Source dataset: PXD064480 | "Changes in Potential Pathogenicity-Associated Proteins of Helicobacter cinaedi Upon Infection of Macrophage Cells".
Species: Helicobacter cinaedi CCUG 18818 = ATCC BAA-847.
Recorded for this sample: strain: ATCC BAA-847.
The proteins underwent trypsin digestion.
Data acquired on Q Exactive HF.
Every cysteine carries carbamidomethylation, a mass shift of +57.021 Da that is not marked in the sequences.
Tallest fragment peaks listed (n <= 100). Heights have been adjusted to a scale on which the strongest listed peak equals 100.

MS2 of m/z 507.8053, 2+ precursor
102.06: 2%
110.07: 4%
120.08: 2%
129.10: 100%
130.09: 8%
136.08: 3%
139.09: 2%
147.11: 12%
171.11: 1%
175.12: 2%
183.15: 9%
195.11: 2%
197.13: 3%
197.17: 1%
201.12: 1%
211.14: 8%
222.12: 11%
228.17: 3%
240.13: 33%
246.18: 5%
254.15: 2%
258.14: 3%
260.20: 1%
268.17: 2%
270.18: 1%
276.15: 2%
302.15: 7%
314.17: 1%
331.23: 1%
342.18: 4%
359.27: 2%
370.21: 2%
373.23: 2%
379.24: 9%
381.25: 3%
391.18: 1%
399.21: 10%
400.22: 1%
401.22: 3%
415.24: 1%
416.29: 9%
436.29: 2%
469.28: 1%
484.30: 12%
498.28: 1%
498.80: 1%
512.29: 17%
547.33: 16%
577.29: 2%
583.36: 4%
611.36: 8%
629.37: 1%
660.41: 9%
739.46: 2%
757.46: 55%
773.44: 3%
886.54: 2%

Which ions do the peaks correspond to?
y1 at 147.11; y2 at 246.18; y3 at 359.27; y4 at 416.29; y5 at 547.33; y6 at 660.41; y7 at 757.46; y7++ at 379.24; b2 at 258.14; y1-H2O at 129.10; y1-NH3 at 130.09; y2-H2O at 228.17; b2-H2O at 240.13; a1 at 102.06; prec-H2O++ at 498.80; GLV internal at 270.18; LMG internal at 302.15; PLM internal at 342.18; PLMG internal at 399.21; MGLV internal at 401.22; LMGL internal at 415.24; PLMGL internal at 512.29; PLMGLV internal at 611.36

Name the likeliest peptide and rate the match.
{"EKPLMGLVK": "99%"}

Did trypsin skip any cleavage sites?
Count: 0.

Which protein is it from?
Co-chaperonin GroES (groES, A0AAI8QI61), residues 33 to 41.